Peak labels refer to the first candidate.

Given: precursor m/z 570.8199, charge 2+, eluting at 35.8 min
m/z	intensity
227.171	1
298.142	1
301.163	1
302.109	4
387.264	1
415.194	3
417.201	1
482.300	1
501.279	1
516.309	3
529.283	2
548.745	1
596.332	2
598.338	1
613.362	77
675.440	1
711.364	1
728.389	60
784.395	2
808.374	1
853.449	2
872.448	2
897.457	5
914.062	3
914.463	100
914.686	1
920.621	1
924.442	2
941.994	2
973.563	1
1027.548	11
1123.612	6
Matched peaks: 387.264 [y3 +VLR] | 516.309 [y4 +E] | 613.362 [y5 +P] | 728.389 [y6 +D] | 914.463 [y7 +W] | 1027.548 [y8 +L] | 227.171 [b2 +LL] | 853.449 [b7] | 596.332 [y5-NH3] | 711.364 [y6-NH3] | 302.109 [internal WD] | 415.194 [internal LWD]
Proposed peptide: LLWDPEVLR
ID confidence: secure
Modifications: none | Calculated monoisotopic mass: 1139.6339 Da | Share of listed intensity explained: 87% | Bond coverage: 7 of 8 | Source protein: Beta-lactamase-related domain-containing protein (PDIGIT_LOCUS13960, A0A9W4XU56) | Species: Periconia digitata | Precursor neutral mass: 1139.625 Da | Stretches of unproven order: L8-R9

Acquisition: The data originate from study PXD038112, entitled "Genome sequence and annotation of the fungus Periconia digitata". Sample origin: Periconia digitata. Sample conditions: strain: Y3 (CNCM I-4278); material: mycelium. Enzyme used for proteolysis: trypsin. MS instrument: timsTOF Pro.